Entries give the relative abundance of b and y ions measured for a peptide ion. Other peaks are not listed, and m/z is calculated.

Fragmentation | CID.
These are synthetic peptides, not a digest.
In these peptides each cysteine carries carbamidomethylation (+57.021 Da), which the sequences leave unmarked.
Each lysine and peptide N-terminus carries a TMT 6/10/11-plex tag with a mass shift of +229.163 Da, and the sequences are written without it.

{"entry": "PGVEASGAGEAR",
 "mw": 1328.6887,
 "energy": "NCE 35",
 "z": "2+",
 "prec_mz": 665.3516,
 "moz": [246.1561,384.2444,432.2201,473.7331,483.3128,503.2572,560.2787,612.3555,647.3107,683.3926,718.3478,770.4246,827.4460,847.3904,898.4832,946.4589,955.5046,1003.4803,1084.5472,1155.5844],
 "intensity": [48,16,4,3,23,4,10,46,29,23,37,16,15,32,23,7,17,12,100,25],
 "annotation": ["y2","b2","y4","y10++","b3","y5","y6","b4","y7","b5","y8","b6","b7","y9","b8","y10","b9","y11","b10","b11"]}

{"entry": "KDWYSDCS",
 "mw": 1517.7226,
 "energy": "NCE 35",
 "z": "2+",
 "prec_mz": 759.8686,
 "moz": [266.0805,526.3025,569.8185,587.4281,627.3320,702.4550,707.3473,817.2821,888.5344,1051.5977,1253.6566],
 "intensity": [1,6,4,3,100,20,10,4,2,3,2],
 "annotation": ["y2","b4++","b5++","b1","b6++","b2","b7++","y6","b3","b4","b6"]}

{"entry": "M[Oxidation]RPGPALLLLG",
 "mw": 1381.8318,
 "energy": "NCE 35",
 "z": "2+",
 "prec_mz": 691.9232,
 "moz": [377.2056,415.2915,428.2390,484.7811,528.3755,533.3067,541.3231,597.8652,654.4072,850.5397,855.4708,968.5549,1006.6407,1081.6389,1194.7230],
 "intensity": [1,1,2,7,1,7,24,100,49,5,1,3,2,5,3],
 "annotation": ["b1","y4","b6++","b7++","y5","b2","b8++","b9++","b10++","y9","b6","b7","y10","b8","b9"]}